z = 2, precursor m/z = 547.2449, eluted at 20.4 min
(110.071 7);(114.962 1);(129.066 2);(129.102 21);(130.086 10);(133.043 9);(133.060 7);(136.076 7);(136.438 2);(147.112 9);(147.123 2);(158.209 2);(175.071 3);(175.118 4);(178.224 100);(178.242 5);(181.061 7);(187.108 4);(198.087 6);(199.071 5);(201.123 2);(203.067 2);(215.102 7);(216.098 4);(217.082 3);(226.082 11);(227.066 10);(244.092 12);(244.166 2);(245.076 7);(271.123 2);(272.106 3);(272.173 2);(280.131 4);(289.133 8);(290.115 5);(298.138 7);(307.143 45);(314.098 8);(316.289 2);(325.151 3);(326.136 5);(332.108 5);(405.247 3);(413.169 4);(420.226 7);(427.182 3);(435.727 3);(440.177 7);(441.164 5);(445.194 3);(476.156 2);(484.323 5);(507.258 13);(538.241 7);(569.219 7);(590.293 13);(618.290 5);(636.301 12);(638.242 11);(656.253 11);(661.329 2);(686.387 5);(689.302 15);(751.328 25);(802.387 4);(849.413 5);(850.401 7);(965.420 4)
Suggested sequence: QDVDESIC(cam)K [very strong, 99%]
Mods: carbamidomethylation on C8; Molecular formula: C43H72N12O19S; Theoretical neutral mass: 1092.4757 Da; Explained intensity: 55%; Bonds covered: 8 of 8; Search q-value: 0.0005; Observed mass: 1092.475 Da; Peptide ends: one end was not made by the enzyme; Stretches of unproven order: none
Labelled peaks: 147.112 (y(1)); 307.143 (y(2)); 420.226 (y(3)); 507.258 (y(4)); 636.301 (y(5)); 751.328 (y(6)); 850.401 (y(7)); 965.420 (y(8)); 244.092 (b(2)); 129.102 (y(1)-H2O); 130.086 (y(1)-NH3); 289.133 (y(2)-H2O); 290.115 (y(2)-NH3); 618.290 (y(5)-H2O); 226.082 (b(2)-H2O); 227.066 (b(2)-NH3); 325.151 (b(3)-H2O); 326.136 (b(3)-NH3); 440.177 (b(4)-H2O); 441.164 (b(4)-NH3); 569.219 (b(5)-H2O); 656.253 (b(6)-H2O); 216.098 (a(2)); 538.241 (p-H2O²⁺); 187.108 (internal-DV-CO); 199.071 (internal-ES-H2O); 201.123 (internal-SI); 215.102 (internal-DV); 217.082 (internal-ES); 245.076 (internal-DE); 314.098 (internal-DES-H2O); 332.108 (internal-DES); 445.194 (internal-DESI); 133.043 (imm C(cam))

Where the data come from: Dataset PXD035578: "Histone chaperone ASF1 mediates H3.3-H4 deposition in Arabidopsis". The origin of the sample is Arabidopsis thaliana. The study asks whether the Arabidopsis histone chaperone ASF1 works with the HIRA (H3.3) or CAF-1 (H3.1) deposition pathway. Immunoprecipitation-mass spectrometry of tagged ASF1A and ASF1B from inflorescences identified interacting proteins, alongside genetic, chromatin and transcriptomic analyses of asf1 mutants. Sample details: strain: Col-0; method: IP-MS, 140 min gradient, Orbitrap. Proteins were cut into peptides with trypsin. Acquired with HCD fragmentation.